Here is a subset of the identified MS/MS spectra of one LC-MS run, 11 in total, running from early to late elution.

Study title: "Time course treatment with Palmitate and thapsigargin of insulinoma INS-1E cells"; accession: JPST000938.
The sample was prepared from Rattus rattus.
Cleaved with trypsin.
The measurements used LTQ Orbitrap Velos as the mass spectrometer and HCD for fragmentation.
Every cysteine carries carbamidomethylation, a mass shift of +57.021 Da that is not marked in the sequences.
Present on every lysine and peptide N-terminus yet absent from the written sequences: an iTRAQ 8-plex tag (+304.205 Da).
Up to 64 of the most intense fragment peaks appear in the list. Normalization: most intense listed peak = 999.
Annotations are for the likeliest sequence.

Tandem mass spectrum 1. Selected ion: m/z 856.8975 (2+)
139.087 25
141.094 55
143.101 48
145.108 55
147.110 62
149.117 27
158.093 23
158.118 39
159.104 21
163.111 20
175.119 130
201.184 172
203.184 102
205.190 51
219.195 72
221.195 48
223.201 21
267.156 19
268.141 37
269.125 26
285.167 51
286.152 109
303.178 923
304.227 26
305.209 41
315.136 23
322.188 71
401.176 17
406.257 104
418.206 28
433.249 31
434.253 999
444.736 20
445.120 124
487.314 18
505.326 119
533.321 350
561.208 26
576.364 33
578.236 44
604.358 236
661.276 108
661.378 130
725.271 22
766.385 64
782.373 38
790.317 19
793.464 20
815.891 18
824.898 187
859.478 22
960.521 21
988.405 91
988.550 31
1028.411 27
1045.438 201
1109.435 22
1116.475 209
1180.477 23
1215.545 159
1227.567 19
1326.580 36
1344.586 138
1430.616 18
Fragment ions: 175.12: y1 | 303.18: y2 | 418.21: y3 | 578.24: y4 | 725.27: y5 | 1109.44: y9 | 1180.48: y10 | 434.25: b1 | 533.32: b2 | 604.36: b3 | 661.38: b4 | 859.48: b6 | 158.09: y1-NH3 | 285.17: y2-H2O | 286.15: y2-NH3 | 401.18: y3-NH3 | 561.21: y4-NH3 | 661.28: y5-CH4SO | 790.32: y6-CH4SO | 988.41: y8-CH4SO | 1045.44: y9-CH4SO | 1116.48: y10-CH4SO | 1215.55: y11-CH4SO | 406.26: a1 | 505.33: a2 | 576.36: a3 | 824.90: prec-CH4SO++ | 305.21: cleaved tag
Sequence: EVAGPTEM(+15.99)CDQR (secure)
Error: -0.5 ppm | Explained intensity: 73%

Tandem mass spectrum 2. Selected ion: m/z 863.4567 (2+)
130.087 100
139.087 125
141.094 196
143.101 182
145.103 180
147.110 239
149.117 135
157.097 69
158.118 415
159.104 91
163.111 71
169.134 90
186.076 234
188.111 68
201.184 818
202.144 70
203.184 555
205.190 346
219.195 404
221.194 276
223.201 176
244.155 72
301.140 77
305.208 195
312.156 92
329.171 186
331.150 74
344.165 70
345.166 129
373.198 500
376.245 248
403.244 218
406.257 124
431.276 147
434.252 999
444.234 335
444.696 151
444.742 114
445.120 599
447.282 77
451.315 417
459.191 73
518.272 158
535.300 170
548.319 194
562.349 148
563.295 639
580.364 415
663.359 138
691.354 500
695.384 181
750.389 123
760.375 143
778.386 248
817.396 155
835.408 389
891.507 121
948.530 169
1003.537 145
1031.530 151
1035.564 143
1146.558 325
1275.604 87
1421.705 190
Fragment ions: 451.32: y1 | 580.36: y2 | 695.38: y3 | 891.51: y5 | 948.53: y6 | 1035.56: y7 | 434.25: b1 | 563.30: b2 | 691.35: b3 | 778.39: b4 | 835.41: b5 | 1031.53: b7 | 1146.56: b8 | 1275.60: b9 | 562.35: y2-H2O | 760.38: b4-H2O | 817.40: b5-H2O | 406.26: a1 | 535.30: a2 | 663.36: a3 | 750.39: a4 | 1003.54: a7 | 312.16: internal-PVD | 305.21: cleaved tag
Sequence: EEQSGPVDEK (secure)
Error: -3.1 ppm | Explained intensity: 42%

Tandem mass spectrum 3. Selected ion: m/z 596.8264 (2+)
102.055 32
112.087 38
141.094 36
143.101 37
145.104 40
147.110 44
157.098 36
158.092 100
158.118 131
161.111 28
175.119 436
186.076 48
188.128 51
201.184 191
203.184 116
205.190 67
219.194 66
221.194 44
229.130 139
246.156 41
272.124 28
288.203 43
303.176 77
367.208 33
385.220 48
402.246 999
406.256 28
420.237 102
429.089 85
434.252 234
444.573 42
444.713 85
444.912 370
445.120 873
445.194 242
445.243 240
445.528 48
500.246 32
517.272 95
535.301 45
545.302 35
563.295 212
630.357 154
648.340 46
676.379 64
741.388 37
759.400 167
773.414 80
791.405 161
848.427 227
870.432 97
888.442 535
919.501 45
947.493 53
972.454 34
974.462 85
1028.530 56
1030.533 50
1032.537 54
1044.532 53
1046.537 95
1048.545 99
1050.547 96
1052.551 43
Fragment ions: 175.12: y1 | 246.16: y2 | 402.25: y4 | 517.27: y5 | 630.36: y6 | 759.40: y7 | 434.25: b1 | 563.30: b2 | 676.38: b3 | 791.41: b4 | 848.43: b5 | 947.49: b6 | 158.09: y1-NH3 | 229.13: y2-NH3 | 385.22: y4-NH3 | 500.25: y5-NH3 | 741.39: y7-H2O | 406.26: a1 | 535.30: a2 | 919.50: a6 | 157.10: internal-GV | 272.12: internal-DGV | 102.06: imm(E) | 112.09: imm(R-NH3)
Sequence: EEIDGVAR (secure)
Error: -1.7 ppm | Explained intensity: 43%

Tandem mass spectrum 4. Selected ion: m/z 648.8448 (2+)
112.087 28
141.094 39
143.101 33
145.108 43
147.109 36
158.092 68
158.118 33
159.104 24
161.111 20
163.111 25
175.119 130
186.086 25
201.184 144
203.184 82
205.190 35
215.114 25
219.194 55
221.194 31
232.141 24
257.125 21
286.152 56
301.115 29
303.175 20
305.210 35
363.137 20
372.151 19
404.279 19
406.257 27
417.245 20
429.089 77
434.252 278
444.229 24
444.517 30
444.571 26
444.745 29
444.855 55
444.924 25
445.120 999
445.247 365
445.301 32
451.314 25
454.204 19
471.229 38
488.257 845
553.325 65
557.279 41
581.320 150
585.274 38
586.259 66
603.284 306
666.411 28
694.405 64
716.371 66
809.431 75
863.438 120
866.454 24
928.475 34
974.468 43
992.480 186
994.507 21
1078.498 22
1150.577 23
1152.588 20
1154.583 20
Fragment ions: 175.12: y1 | 232.14: y2 | 303.18: y3 | 488.26: y5 | 603.28: y6 | 716.37: y7 | 863.44: y8 | 434.25: b1 | 581.32: b2 | 694.41: b3 | 809.43: b4 | 866.45: b5 | 994.51: b6 | 158.09: y1-NH3 | 215.11: y2-NH3 | 286.15: y3-NH3 | 471.23: y5-NH3 | 585.27: y6-H2O | 586.26: y6-NH3 | 406.26: a1 | 553.33: a2 | 666.41: a3 | 186.09: internal-GQ | 257.13: internal-GQA | 301.12: internal-DGQ | 372.15: internal-DGQA | 112.09: imm(R-NH3) | 305.21: cleaved tag
Sequence: EFIDGQAGR (secure)
Error: -2.0 ppm | Explained intensity: 49%

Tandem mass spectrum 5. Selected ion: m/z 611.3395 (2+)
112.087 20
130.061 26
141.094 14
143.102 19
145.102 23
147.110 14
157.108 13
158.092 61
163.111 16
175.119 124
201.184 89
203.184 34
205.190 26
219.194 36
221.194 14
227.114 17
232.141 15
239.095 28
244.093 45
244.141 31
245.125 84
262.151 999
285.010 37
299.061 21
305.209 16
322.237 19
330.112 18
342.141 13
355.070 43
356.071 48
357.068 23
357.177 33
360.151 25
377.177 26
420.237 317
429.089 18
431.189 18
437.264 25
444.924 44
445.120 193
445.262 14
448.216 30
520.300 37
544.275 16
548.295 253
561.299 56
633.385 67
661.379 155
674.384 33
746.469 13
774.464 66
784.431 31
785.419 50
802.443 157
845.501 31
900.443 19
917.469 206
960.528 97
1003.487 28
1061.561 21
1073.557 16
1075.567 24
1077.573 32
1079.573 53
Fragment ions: 175.12: y1 | 262.15: y2 | 377.18: y3 | 448.22: y4 | 561.30: y5 | 674.38: y6 | 802.44: y7 | 420.24: b1 | 548.30: b2 | 661.38: b3 | 774.46: b4 | 845.50: b5 | 960.53: b6 | 157.11: y1-H2O | 158.09: y1-NH3 | 244.14: y2-H2O | 245.13: y2-NH3 | 360.15: y3-NH3 | 431.19: y4-NH3 | 544.28: y5-NH3 | 784.43: y7-H2O | 785.42: y7-NH3 | 520.30: a2 | 633.39: a3 | 746.47: a4 | 112.09: imm(R-NH3) | 305.21: cleaved tag
Sequence: DQILADSR (secure)
Error: -1.9 ppm | Explained intensity: 67%

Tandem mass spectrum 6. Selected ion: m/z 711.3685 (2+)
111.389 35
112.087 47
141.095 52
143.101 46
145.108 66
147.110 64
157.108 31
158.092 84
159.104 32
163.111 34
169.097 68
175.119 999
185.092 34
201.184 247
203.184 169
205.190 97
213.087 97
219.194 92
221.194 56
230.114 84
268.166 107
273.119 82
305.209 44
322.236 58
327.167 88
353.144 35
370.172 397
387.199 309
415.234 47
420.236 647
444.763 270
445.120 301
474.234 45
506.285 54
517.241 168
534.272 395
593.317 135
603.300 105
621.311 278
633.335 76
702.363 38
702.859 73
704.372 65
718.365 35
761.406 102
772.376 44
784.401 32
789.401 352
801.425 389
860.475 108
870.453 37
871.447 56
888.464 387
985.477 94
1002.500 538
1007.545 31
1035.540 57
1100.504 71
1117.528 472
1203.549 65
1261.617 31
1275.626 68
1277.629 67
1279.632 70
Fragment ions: 175.12: y1 | 387.20: y3 | 633.34: y5 | 704.37: y6 | 801.43: y7 | 1002.50: y9 | 420.24: b1 | 621.31: b3 | 718.37: b4 | 789.40: b5 | 888.46: b6 | 1035.54: b7 | 157.11: y1-H2O | 158.09: y1-NH3 | 273.12: y2-NH3 | 370.17: y3-NH3 | 784.40: y7-NH3 | 985.48: y9-NH3 | 603.30: b3-H2O | 772.38: b5-NH3 | 870.45: b6-H2O | 871.45: b6-NH3 | 506.29: a2 | 593.32: a3 | 761.41: a5 | 860.48: a6 | 1007.55: a7 | 702.36: prec-H2O++ | 702.86: prec-NH3++ | 169.10: internal-PA | 185.09: internal-SP | 213.09: internal-PD | 268.17: internal-PAV | 415.23: internal-PAVF | 112.09: imm(R-NH3) | 305.21: cleaved tag
Sequence: DNSPAVFPDR (secure)
Error: -2.0 ppm | Explained intensity: 65%

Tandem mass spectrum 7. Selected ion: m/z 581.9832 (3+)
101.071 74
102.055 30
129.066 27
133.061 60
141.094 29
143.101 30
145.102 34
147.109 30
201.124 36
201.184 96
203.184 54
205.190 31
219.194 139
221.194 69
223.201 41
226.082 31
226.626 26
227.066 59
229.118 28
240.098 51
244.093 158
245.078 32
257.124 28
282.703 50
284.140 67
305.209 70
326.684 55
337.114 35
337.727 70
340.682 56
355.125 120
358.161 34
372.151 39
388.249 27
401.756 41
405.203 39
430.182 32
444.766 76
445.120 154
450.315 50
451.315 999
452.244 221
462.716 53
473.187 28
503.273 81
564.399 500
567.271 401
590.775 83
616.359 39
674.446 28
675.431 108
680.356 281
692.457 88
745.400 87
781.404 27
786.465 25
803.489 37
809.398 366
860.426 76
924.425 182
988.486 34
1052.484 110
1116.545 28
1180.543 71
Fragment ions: 451.32: y1 | 564.40: y2 | 282.70: y2++ | 692.46: y3 | 452.24: b1 | 567.27: b2 | 680.36: b3 | 809.40: b4 | 924.43: b5 | 1052.48: b6 | 1180.54: b7 | 674.45: y3-H2O | 675.43: y3-NH3 | 803.49: y4-NH3 | 503.27: b2-CH4SO | 616.36: b3-CH4SO | 745.40: b4-CH4SO | 860.43: b5-CH4SO | 988.49: b6-CH4SO | 1116.55: b7-CH4SO | 781.40: a4 | 201.12: internal-DL-CO | 227.07: internal-ED-H2O | 229.12: internal-DL | 244.09: internal-DQ | 245.08: internal-ED | 257.12: internal-QQ | 358.16: internal-DLE | 372.15: internal-DQQ | 473.19: internal-DLED | 101.07: imm(Q) | 102.06: imm(E) | 305.21: cleaved tag
Sequence: M(+15.99)DLEDQQIK (secure)
Error: -3.2 ppm | Explained intensity: 72%

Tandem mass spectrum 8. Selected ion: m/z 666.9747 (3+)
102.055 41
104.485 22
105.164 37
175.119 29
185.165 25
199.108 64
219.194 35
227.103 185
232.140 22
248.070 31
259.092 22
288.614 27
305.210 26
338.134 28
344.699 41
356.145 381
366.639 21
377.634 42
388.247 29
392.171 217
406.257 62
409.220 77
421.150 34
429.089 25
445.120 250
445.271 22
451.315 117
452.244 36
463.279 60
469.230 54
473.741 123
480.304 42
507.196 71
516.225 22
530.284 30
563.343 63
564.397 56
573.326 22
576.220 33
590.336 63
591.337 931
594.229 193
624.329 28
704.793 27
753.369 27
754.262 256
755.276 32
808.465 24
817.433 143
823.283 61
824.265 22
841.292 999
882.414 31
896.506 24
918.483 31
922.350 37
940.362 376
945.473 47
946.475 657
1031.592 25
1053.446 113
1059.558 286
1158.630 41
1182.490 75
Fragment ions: 175.12: y1 | 232.14: y2 | 392.17: y3 | 507.20: y4 | 594.23: y5 | 754.26: y6 | 377.63: y6++ | 841.29: y7 | 421.15: y7++ | 940.36: y8 | 1053.45: y9 | 1182.49: y10 | 704.79: y12++ | 406.26: b1 | 463.28: b2 | 591.34: b3 | 817.43: b5 | 946.48: b6 | 1059.56: b7 | 1158.63: b8 | 576.22: y5-H2O | 288.61: y5-H2O++ | 823.28: y7-H2O | 824.27: y7-NH3 | 922.35: y8-H2O | 445.27: b2-H2O | 573.33: b3-H2O | 563.34: a3 | 918.48: a6 | 199.11: internal-PE-CO | 227.10: internal-PE | 248.07: internal-SC | 259.09: internal-EE | 338.13: internal-PEE-H2O | 356.15: internal-PEE | 469.23: internal-PEEL | 102.06: imm(E) | 305.21: cleaved tag | 755.28: y6 iso1
Sequence: TGQPEELVSCSDCGR (secure)
Error: -3.3 ppm | Explained intensity: 82%
Likely interfering peptide: M(+15.99)TAEEM(+15.99)ASDELK, charge 3, m/z 665.67; its peaks: 451.32: y1 | 564.40: y2 | 624.33: b3 | 753.37: b4 | 808.47: y4 | 882.41: b5

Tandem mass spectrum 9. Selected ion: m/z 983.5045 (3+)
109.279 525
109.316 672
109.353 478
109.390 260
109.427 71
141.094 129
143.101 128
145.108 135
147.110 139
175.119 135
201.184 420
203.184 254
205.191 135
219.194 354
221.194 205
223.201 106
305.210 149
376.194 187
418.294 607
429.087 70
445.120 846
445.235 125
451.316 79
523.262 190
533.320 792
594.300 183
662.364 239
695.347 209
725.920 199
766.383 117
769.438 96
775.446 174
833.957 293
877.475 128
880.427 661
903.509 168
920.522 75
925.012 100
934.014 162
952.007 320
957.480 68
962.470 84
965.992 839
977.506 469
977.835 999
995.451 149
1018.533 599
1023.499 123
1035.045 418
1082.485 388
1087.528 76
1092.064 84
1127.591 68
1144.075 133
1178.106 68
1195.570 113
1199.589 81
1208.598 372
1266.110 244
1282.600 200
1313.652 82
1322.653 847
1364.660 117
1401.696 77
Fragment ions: 175.12: y1 | 376.19: y3 | 523.26: y4 | 594.30: y5 | 695.35: y6 | 766.38: y7 | 880.43: y8 | 995.45: y9 | 1082.49: y10 | 1195.57: y11 | 1282.60: y12 | 965.99: y15++ | 1023.50: y16++ | 1087.53: y17++ | 1144.08: y18++ | 1208.60: y19++ | 1266.11: y20++ | 418.29: b1 | 533.32: b2 | 662.36: b3 | 775.45: b4 | 903.51: b5 | 1018.53: b6 | 725.92: b7++ | 769.44: b8++ | 833.96: b9++ | 877.48: b10++ | 934.01: b11++ | 1035.05: b13++ | 1092.06: b14++ | 1127.59: b15++ | 1178.11: b16++ | 957.48: y15-NH3++ | 1199.59: y19-H2O++ | 925.01: b11-H2O++ | 977.84: prec-NH3+++ | 305.21: cleaved tag
Sequence: LDELQDKSESLSDNATAFSNR (secure)
Error: -2.3 ppm | Explained intensity: 58%

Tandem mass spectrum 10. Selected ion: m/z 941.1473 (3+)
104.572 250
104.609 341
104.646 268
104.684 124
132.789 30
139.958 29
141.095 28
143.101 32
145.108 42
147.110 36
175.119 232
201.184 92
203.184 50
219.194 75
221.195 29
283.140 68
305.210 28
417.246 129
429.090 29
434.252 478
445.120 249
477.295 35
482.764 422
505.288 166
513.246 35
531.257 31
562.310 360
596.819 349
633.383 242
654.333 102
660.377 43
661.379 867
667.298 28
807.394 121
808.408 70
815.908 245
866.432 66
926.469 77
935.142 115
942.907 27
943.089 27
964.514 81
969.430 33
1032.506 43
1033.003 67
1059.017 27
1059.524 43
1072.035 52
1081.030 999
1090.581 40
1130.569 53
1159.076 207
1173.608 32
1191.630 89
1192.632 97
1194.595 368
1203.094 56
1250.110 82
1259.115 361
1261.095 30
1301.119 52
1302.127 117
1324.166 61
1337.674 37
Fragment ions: 175.12: y1 | 417.25: y3 | 964.51: y7 | 482.76: y7++ | 1192.63: y9 | 596.82: y9++ | 654.33: y10++ | 815.91: y13++ | 866.43: y14++ | 1032.51: y17++ | 1081.03: y18++ | 1130.57: y19++ | 1159.08: y20++ | 1194.60: y21++ | 434.25: b1 | 505.29: b2 | 562.31: b3 | 661.38: b4 | 1090.58: b8 | 1191.63: b9 | 1203.09: b19++ | 1324.17: b21++ | 807.39: y13-NH3++ | 1072.04: y18-H2O++ | 477.30: a2 | 633.38: a4 | 935.14: prec-H2O+++ | 283.14: internal-PGQ | 531.26: internal-PGQFT | 667.30: internal-PPEDLD | 305.21: cleaved tag | 1033.00: y17++ iso1
Sequence: EAGVPGQFTPPEDLDRVYELER (secure)
Error: -1.3 ppm | Explained intensity: 69%

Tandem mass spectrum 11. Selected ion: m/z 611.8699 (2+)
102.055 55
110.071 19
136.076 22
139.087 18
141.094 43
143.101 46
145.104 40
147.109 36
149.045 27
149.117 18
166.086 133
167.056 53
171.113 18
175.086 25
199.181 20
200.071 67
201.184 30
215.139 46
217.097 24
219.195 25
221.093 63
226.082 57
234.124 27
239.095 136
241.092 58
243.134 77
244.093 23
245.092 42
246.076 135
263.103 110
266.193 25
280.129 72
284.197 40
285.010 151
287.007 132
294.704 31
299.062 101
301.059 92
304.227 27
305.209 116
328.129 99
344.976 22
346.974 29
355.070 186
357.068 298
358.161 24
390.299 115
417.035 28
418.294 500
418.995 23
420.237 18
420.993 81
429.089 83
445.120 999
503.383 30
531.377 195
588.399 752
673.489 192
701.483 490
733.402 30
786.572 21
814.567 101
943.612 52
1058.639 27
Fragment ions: 166.09: y1 | 280.13: y2 | 418.29: b1 | 531.38: b2 | 588.40: b3 | 701.48: b4 | 814.57: b5 | 943.61: b6 | 263.10: y2-NH3 | 390.30: a1 | 503.38: a2 | 673.49: a4 | 786.57: a5 | 284.20: internal-LGL | 102.06: imm(E) | 305.21: cleaved tag
Sequence: ILGLLENF (secure)
Error: -1.9 ppm | Explained intensity: 45%